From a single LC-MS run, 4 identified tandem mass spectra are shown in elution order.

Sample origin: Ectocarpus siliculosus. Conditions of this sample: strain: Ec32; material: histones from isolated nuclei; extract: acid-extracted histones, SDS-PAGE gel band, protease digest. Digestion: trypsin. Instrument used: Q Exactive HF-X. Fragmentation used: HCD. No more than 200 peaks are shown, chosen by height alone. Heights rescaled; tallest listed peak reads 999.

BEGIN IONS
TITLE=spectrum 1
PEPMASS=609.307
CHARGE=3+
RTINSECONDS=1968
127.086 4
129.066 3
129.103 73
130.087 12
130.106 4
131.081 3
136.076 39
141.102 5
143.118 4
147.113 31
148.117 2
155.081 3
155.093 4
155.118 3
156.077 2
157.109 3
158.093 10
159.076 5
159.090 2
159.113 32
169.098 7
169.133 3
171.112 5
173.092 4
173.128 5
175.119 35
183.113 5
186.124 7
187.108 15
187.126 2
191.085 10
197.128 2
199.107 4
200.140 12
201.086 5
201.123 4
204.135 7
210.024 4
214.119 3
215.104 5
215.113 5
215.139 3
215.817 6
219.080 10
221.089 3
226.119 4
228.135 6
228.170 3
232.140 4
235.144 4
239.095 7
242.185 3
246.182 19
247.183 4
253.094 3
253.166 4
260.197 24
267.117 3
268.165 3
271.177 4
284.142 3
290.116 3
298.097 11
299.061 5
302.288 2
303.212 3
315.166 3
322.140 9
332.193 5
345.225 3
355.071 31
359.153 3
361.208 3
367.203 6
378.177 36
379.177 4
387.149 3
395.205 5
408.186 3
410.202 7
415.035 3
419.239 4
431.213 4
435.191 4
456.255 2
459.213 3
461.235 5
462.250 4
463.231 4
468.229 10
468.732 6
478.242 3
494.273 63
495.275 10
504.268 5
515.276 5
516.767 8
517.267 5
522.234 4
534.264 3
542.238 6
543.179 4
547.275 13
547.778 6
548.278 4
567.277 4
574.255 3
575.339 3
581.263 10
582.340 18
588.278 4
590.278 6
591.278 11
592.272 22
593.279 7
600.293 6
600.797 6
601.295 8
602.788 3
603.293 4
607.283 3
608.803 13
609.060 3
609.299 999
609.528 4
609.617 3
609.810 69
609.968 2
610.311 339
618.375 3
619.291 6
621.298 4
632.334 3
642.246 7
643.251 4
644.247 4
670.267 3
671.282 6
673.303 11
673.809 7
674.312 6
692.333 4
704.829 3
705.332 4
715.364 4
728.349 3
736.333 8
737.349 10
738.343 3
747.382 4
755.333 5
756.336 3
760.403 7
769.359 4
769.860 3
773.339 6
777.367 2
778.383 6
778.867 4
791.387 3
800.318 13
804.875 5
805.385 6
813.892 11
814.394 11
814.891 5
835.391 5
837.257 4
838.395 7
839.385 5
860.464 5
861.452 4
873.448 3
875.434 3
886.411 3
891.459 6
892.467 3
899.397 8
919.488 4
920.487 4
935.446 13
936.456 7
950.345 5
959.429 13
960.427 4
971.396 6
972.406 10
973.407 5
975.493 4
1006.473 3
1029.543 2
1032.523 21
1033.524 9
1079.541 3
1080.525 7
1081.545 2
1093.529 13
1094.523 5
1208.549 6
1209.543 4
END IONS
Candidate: AKAPIHN(deam)SAPTFEEQGK (0.98)
Neutral mass: 1824.899 Da
Ions assigned: b3-H2O^2 = 127.086, y1-H2O = 129.103, y1-NH3 = 130.087, y1-H2O isotope = 130.106, y1 = 147.113, y1 isotope = 148.117, b2-NH3 = 183.113, y2-H2O = 186.124, y2-NH3 = 187.108, b2 = 200.140, y2 = 204.135, b3-H2O = 253.166, b3 = 271.177, y3-NH3 = 315.166, y3 = 332.193, b7^2 = 367.203, internal-EEQ = 387.149, internal-APIH = 419.239, y4 = 461.235, internal-PIHN(deam) = 463.231, y8^2 = 468.229, y8^2 isotope = 468.732, y5 = 590.278, b6 = 618.375, internal-PIHN(deam)SA = 621.298, y12^2 = 673.303, y12^2 isotope = 673.809, y12^2 2nd isotope = 674.312, y6 = 737.349, y14^2 = 778.383, y15-NH3^2 = 805.385, y15^2 = 813.892, y15^2 isotope = 814.394, y15^2 2nd isotope = 814.891, y7 = 838.395, b9 = 891.459, b9 isotope = 892.467, y8 = 935.446, y8 isotope = 936.456, y10 = 1093.529, y10 isotope = 1094.523, y11 = 1208.549, y11 isotope = 1209.543

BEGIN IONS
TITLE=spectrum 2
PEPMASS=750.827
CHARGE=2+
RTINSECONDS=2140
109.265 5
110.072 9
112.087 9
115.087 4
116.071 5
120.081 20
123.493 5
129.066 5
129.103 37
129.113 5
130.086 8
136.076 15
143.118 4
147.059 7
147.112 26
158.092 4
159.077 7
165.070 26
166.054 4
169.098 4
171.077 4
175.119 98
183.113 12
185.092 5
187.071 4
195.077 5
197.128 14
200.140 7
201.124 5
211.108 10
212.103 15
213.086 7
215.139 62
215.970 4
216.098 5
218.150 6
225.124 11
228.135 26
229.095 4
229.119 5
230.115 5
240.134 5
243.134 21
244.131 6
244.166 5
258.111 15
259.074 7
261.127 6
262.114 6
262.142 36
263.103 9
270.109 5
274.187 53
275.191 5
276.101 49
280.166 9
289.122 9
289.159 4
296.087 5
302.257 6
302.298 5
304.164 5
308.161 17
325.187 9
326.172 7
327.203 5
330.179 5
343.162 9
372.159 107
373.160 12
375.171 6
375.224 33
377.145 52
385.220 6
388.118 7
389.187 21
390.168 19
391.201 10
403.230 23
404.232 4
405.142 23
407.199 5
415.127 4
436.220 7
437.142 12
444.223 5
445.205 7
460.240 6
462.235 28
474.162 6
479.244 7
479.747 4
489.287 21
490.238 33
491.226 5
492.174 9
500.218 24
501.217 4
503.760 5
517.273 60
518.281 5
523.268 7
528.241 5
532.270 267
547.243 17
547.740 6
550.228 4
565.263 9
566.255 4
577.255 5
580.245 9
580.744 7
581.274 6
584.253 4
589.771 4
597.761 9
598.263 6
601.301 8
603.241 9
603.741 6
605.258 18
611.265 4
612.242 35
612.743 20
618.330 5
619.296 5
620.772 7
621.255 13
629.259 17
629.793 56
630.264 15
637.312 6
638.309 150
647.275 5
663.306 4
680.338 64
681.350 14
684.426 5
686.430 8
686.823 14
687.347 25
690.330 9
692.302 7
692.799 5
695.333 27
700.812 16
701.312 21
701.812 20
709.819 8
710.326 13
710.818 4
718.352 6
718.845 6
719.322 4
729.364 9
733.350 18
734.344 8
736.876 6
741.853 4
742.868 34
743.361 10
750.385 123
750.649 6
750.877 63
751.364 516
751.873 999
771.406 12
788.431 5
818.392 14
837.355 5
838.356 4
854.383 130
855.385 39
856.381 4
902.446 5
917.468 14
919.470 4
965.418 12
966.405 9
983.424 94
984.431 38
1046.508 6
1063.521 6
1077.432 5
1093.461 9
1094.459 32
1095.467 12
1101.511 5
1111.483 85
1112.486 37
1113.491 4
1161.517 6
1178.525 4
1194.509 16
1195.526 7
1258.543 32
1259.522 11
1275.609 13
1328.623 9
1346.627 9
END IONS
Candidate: EIM(ox)QEC(pam)YNEVR (0.90)
Neutral mass: 1499.639 Da
Ions assigned: immonium R-NH3 = 112.087, immonium R = 129.113, immonium Y = 136.076, y1-NH3 = 158.092, y1 = 175.119, a2 = 215.139, b2-H2O = 225.124, b2 = 243.134, y2 = 274.187, y2 isotope = 275.191, b3-CH4SO = 326.172, internal-NEV = 343.162, b3-H2O = 372.159, b3-H2O isotope = 373.160, y3-H2O = 385.220, internal-IM(ox)Q = 389.187, b3 = 390.168, y3 = 403.230, y3 isotope = 404.232, internal-M(ox)QE = 405.142, b4-H2O = 500.218, b4-H2O isotope = 501.217, y4 = 517.273, y4 isotope = 518.281, y8-H2O^2 = 547.243, y8-H2O^2 isotope = 547.740, y9-NH3^2 = 621.255, b5-H2O = 629.259, b5 = 647.275, y5-NH3 = 663.306, y5 = 680.338, y6-NH3 = 837.355, y6-NH3 isotope = 838.356, y6 = 854.383, y6 isotope = 855.385, y6 2nd isotope = 856.381, y7-H2O = 965.418, y7-NH3 = 966.405, y7 = 983.424, y7 isotope = 984.431, y8-NH3 = 1094.459, y8-NH3 isotope = 1095.467, y8 = 1111.483, y8 isotope = 1112.486, y8 2nd isotope = 1113.491

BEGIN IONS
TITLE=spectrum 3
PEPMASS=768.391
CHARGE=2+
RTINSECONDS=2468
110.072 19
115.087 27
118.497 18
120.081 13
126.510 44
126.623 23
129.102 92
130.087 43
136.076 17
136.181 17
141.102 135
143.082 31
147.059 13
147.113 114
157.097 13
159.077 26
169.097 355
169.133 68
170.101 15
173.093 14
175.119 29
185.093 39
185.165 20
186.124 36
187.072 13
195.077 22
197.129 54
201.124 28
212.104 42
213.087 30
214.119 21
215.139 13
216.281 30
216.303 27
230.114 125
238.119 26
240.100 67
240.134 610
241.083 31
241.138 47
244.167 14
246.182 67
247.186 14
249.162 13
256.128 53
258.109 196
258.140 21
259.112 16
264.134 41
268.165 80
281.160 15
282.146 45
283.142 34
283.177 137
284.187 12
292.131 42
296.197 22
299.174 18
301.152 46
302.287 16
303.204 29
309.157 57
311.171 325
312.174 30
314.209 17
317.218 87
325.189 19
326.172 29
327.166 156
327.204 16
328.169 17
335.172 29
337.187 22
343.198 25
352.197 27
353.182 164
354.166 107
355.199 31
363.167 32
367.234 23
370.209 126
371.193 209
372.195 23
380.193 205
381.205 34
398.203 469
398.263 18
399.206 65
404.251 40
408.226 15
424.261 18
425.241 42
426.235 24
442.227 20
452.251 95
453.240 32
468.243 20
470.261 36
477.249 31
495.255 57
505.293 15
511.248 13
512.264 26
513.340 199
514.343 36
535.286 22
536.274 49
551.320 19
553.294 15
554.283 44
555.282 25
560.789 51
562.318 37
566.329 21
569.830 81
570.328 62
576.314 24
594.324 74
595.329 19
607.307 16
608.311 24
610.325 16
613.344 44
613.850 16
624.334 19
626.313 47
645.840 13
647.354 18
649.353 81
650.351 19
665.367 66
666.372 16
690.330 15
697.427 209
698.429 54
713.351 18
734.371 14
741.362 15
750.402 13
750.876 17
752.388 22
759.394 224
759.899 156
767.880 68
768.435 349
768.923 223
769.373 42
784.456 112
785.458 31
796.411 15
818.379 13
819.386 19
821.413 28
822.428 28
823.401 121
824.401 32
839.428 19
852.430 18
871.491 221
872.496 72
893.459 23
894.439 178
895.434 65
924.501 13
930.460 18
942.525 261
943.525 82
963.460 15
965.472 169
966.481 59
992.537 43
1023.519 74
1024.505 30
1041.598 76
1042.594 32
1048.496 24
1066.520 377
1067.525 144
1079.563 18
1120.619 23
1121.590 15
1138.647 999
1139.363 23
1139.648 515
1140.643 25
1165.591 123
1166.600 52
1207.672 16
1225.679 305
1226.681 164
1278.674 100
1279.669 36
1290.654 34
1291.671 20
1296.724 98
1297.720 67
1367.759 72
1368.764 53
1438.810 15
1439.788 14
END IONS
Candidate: QELVTAAC(pam)SGTTGVK (0.90)
Neutral mass: 1534.767 Da
Ions assigned: y1-H2O = 129.102, y1-NH3 = 130.087, y1 = 147.113, a2 = 230.114, b2-H2O = 240.100, b2-NH3 = 241.083, y2 = 246.182, y2 isotope = 247.186, b2 = 258.109, b2 isotope = 259.112, internal-LVT-H2O = 296.197, y3 = 303.204, internal-LVT = 314.209, a3 = 343.198, b3-H2O = 353.182, b3-NH3 = 354.166, b3 = 371.193, b3 isotope = 372.195, y4 = 404.251, b4-H2O = 452.251, b4-NH3 = 453.240, b4 = 470.261, y5 = 505.293, b5-H2O = 553.294, b5-NH3 = 554.283, b5-NH3 isotope = 555.282, y6 = 562.318, b6-H2O = 624.334, y7 = 649.353, y7 isotope = 650.351, prec-H2O^2 = 759.394, prec-H2O^2 isotope = 759.899, y8 = 823.401, y8 isotope = 824.401, y9 = 894.439, y9 isotope = 895.434, y10 = 965.472, y10 isotope = 966.481, y11 = 1066.520, y11 isotope = 1067.525, y12 = 1165.591, y12 isotope = 1166.600, y13 = 1278.674, y13 isotope = 1279.669

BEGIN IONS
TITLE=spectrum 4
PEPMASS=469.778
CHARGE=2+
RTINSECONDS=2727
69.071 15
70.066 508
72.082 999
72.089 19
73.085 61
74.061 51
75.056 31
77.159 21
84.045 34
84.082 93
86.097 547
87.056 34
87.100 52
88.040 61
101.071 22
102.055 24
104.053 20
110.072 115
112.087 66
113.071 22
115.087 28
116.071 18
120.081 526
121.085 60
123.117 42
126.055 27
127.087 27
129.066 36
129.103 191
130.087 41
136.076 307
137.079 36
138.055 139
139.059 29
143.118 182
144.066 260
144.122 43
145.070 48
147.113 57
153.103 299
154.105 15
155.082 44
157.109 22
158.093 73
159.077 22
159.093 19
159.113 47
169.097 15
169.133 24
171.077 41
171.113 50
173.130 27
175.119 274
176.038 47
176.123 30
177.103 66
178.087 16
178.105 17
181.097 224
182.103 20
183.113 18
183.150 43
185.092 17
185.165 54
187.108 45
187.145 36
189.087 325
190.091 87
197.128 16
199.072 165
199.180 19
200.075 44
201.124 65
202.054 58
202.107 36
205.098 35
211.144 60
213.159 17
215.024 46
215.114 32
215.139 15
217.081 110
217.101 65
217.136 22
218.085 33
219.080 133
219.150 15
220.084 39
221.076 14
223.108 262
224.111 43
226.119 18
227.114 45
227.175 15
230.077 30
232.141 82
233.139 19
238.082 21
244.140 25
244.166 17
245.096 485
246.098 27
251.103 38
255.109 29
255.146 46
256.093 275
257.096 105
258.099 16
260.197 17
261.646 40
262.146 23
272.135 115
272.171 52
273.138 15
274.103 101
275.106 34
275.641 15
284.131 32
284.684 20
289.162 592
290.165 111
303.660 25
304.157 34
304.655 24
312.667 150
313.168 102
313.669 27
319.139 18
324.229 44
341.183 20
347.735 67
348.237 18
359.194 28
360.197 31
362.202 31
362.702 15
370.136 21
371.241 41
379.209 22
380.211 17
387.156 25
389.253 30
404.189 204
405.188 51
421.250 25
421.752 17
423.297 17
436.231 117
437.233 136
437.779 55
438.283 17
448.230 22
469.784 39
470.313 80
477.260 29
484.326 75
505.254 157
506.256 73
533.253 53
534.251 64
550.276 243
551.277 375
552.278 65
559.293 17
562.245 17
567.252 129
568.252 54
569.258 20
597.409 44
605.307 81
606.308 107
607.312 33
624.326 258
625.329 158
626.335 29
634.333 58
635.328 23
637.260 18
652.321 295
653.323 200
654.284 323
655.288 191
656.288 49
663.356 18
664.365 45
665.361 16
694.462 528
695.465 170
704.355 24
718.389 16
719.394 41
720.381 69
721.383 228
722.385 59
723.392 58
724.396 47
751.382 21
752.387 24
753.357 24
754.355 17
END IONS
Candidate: PM(ox)PLIVPR (0.90); else P(ox)MPLIVPR (0.05)
These differ only in where the modification sits.
Neutral mass: 937.541 Da
Ions assigned under the best match: immonium P = 70.066, immonium V = 72.082, immonium V isotope = 73.085, immonium L/I = 86.097, immonium L/I isotope = 87.100, immonium M = 104.053, immonium R-NH3 = 112.087, y1-H2O = 157.109, y1-NH3 = 158.093, y1 = 175.119, y1 isotope = 176.123, b2-CH4SO = 181.097, b2-CH4SO isotope = 182.103, a2 = 217.101, b2 = 245.096, b2 isotope = 246.098, y2-NH3 = 255.146, y2 = 272.171, internal-PLI = 324.229, y6^2 = 347.735, y6^2 isotope = 348.237, y3 = 371.241, y7-CH4SO^2 = 389.253, y7^2 = 421.250, y7^2 isotope = 421.752, internal-PLIV = 423.297, prec-CH4SO^2 = 437.779, prec-CH4SO^2 isotope = 438.283, y4 = 484.326, y5 = 597.409, y6 = 694.462, y6 isotope = 695.465